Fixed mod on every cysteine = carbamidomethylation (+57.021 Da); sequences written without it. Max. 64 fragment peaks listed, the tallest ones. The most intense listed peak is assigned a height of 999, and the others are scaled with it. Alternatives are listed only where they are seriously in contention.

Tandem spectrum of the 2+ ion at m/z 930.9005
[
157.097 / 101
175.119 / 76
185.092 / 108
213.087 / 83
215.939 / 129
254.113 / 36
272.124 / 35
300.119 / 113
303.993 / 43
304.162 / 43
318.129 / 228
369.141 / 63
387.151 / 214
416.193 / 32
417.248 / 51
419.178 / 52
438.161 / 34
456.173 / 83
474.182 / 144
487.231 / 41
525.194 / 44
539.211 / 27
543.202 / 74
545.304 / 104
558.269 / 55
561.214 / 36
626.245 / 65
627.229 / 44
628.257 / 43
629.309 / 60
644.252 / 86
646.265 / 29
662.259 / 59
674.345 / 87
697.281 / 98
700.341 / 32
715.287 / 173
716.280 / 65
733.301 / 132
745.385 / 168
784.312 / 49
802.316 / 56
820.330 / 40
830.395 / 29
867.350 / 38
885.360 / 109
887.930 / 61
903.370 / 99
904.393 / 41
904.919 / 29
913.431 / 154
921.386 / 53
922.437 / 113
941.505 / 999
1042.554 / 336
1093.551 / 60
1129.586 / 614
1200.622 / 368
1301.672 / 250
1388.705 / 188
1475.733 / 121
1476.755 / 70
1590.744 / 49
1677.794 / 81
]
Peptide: AAAMAAAAAQDPADSETPDS
Posterior probability: 90%
Mods: none
Share of listed intensity explained: 9%
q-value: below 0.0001
Source protein: Large ribosomal subunit protein mL64 (GADD45GIP1, A1A4P4)
Order not shown by the fragments: A1-A5, Q10-E16, P18-S20
Fragment annotation: y3 (318.129) | y4 (419.178) | b5 (416.193) | b6 (487.231) | b7 (558.269) | b8 (629.309) | b9 (700.341) | y3-H2O (300.119)
Probably mixed in: SPSDSSTASTPVAEQIER, 2+, precursor 931.44. Ions: y1 (175.119) | b2 (185.092) | b3 (272.124) | y2 (304.162) | b4 (387.151) | y3 (417.248) | b5 (474.182) | y4 (545.304) | b6 (561.214) | b7 (662.259) | y5 (674.345) | b8 (733.301) | y6 (745.385) | b9 (820.330) | y8 (941.505) | y9 (1042.554) | y10 (1129.586) | y11 (1200.622) | y12 (1301.672) | y13 (1388.705) | y14 (1475.733) | y16 (1677.794)

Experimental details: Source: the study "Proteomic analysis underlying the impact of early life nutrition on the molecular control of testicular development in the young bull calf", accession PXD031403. In terms of species, the sample is from Bos taurus. Conditions of this sample: material: testes parenchyma. Enzymatic digestion was performed using trypsin. The spectra come from Q Exactive, and fragmentation was by HCD.